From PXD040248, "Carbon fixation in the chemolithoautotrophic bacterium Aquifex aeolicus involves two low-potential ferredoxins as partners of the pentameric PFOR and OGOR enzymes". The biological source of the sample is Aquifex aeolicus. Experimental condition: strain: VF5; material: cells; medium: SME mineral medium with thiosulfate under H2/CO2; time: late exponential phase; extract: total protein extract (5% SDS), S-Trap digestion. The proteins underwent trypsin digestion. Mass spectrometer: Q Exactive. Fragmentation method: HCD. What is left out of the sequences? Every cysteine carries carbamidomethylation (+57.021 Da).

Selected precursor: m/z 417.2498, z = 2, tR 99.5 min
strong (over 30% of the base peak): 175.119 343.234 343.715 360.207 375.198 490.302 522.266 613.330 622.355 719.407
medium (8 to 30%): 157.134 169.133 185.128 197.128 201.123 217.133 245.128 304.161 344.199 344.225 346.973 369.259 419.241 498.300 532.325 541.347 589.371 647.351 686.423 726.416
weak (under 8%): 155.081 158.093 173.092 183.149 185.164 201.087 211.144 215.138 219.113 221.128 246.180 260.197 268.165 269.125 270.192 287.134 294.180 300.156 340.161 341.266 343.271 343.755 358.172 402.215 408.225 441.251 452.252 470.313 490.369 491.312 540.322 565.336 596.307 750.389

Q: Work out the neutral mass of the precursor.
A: Mass (neutral) 832.485 Da, computed as (m/z − 1.00728) × 2.

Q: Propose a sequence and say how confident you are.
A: FPVFPVK (prob. 0.95)

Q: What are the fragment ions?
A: [(343.715, "y6^2"), (343.234, "y3"), (490.302, "y4"), (589.371, "y5"), (686.423, "y6"), (245.128, "b2"), (217.133, "a2"), (344.199, "b3"), (441.251, "internal-PVFP"), (246.180, "y2"), (540.322, "internal-PVFPV")]

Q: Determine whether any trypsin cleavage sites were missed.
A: There are none.

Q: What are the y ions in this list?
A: y2, y3, y4, y5 and y6.

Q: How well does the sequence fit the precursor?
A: Error +0.4 ppm vs. calculated m/z 417.2496.